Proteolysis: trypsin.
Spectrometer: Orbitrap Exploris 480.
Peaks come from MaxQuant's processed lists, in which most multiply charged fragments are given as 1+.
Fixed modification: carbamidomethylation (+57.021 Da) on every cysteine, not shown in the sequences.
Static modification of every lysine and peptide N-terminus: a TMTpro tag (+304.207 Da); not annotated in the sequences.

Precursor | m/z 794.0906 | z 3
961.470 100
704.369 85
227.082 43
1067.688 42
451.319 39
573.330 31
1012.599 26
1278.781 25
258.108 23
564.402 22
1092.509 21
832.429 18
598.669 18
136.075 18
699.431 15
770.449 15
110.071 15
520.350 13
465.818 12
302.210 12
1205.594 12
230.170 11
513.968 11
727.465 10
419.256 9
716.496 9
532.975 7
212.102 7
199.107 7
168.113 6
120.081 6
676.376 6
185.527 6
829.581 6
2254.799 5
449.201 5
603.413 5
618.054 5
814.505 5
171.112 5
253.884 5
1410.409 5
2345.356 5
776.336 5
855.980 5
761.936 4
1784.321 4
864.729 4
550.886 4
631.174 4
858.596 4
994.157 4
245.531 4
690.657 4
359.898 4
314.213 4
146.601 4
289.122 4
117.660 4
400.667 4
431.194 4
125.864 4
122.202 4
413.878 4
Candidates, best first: {"GGPGMQEMLYPTSYIK": "99%"}
Modified residues: only the fixed ones | Share of listed intensity explained: 54% | Bond coverage: 12 of 15 | Observed mass: 2379.250 Da | Order not fixed by the main ion series: G1-G2, P3-G4, P11-T12
What each peak is:
961.470 100 = b7
704.369 85 = b5
227.082 43 = n/a
1067.688 42 = n/a
451.319 39 = y1
573.330 31 = b4
1012.599 26 = y6
1278.781 25 = n/a
258.108 23 = QE internal
564.402 22 = y2
1092.509 21 = b8
832.429 18 = b6
598.669 18 = n/a
136.075 18 = imm Y
699.431 15 = n/a
770.449 15 = n/a
110.071 15 = n/a
520.350 13 = n/a
465.818 12 = n/a
302.210 12 = n/a
1205.594 12 = b9
230.170 11 = n/a
513.968 11 = n/a
727.465 10 = y3
419.256 9 = b2
716.496 9 = n/a
532.975 7 = n/a
212.102 7 = GPG internal
199.107 7 = PT internal
168.113 6 = n/a
120.081 6 = n/a
676.376 6 = a5
185.527 6 = n/a
829.581 6 = n/a
2254.799 5 = n/a
449.201 5 = YPTS internal
603.413 5 = n/a
618.054 5 = n/a
814.505 5 = y4
171.112 5 = PT-CO internal
253.884 5 = n/a
1410.409 5 = n/a
2345.356 5 = n/a
776.336 5 = n/a
855.980 5 = n/a
761.936 4 = n/a
1784.321 4 = n/a
864.729 4 = n/a
550.886 4 = n/a
631.174 4 = n/a
858.596 4 = n/a
994.157 4 = n/a
245.531 4 = n/a
690.657 4 = n/a
359.898 4 = n/a
314.213 4 = n/a
146.601 4 = n/a
289.122 4 = n/a
117.660 4 = n/a
400.667 4 = n/a
431.194 4 = n/a
125.864 4 = n/a
122.202 4 = n/a
413.878 4 = n/a